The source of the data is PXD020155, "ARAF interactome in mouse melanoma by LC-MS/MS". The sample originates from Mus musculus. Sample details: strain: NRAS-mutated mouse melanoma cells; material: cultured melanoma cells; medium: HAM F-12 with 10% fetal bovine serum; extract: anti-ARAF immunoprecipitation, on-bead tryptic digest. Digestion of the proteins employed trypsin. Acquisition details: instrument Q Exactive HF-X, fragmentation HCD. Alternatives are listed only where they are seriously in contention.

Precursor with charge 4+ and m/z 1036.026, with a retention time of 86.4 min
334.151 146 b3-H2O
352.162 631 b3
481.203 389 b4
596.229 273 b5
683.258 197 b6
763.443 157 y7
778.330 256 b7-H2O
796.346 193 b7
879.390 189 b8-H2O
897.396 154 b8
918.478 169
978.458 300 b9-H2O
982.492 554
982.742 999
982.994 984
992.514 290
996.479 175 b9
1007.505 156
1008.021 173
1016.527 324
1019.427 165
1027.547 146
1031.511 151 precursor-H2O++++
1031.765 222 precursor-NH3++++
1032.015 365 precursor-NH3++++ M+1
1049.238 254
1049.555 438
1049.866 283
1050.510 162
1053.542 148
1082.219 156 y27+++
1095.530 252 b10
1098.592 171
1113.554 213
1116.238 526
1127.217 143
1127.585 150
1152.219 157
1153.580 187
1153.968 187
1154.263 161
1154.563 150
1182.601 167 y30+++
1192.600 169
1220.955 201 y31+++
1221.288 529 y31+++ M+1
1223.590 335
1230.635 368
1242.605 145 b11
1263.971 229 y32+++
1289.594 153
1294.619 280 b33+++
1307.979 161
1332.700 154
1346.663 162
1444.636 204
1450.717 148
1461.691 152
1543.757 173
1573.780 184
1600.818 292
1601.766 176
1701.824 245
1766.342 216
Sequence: DVHEDSLTVVFENNWQPERQVPFNEVRLPPPPDIK
Conf.: probable
Molecular formula: C187H282N50O57
Monoisotopic mass: 4140.0705 Da
Bonds covered: 11 of 34
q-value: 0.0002
From protein: RNA-binding protein FXR1 (Fxr1, Q61584)
Observed mass: 4140.075 Da
Order not shown by the fragments: D1-H3, E12-L28, P29-D33, I34-K35